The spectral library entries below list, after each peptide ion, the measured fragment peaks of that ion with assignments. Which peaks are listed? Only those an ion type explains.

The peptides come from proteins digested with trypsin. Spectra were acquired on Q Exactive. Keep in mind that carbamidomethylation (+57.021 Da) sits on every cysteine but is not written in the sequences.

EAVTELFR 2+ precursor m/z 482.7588
173.091(271) [a2]  173.127(392) [int VT-CO]  175.118(283) [y1]
183.076(163) [b2-H2O]  183.111(83) [int VT-H2O]  201.086(295) [b2]
201.122(210) [int VT]  215.138(69) [int EL-CO]  243.132(50) [int EL]
282.143(71) [b3-H2O]  305.159(122) [y2-NH3]  322.186(304) [y2]
383.191(99) [b4-H2O]  435.269(435) [y3]  546.304(56) [y4-H2O]
564.310(447) [y4]  647.344(61) [y5-H2O]  665.357(999) [y5]
764.425(344) [y6]
Confidence: confident